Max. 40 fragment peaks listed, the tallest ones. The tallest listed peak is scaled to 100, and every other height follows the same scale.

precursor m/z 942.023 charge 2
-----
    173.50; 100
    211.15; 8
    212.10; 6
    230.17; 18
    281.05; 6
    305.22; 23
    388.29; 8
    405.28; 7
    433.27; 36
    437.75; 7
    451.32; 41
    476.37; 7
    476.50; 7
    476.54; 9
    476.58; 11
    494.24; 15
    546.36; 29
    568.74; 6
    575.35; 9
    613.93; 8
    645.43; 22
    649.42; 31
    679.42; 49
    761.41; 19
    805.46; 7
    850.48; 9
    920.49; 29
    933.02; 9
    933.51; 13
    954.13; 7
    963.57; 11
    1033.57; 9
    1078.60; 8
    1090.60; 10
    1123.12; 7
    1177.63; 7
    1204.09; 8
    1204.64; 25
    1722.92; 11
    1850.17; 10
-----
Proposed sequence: (tmtpro)-QLVC(cam)DLGNPMK(tmtpro) (0.99)
Elemental formula: C69[13C]14H141N17[15N]4O23S2; Calculated mass: 1882.0302 Da; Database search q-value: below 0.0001; Source protein: Integrin alpha-5 (Itga5, P11688); Species: Mus musculus; Observed mass: 1882.031 Da
Matched peaks:
int NP: 212.10
cleaved tag: 305.22
a1: 405.28
b1: 433.27
y1: 451.32
b2: 546.36
b3: 645.43
y3: 679.42
b4: 805.46
y5: 850.48
b5: 920.49
p-H2O++: 933.02
p-NH3++: 933.51
y6: 963.57
b6: 1033.57
y7: 1078.60
b7: 1090.60
b8: 1204.64

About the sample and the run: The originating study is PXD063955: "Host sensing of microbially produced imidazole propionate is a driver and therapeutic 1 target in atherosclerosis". Organism of origin: Mus musculus. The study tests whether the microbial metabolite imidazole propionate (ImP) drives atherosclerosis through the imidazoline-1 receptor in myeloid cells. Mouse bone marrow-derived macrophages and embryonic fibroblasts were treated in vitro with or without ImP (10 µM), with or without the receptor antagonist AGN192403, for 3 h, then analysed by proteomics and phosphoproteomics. Proteolytic enzyme: trypsin. MS instrument: Orbitrap Fusion | fragmentation: HCD.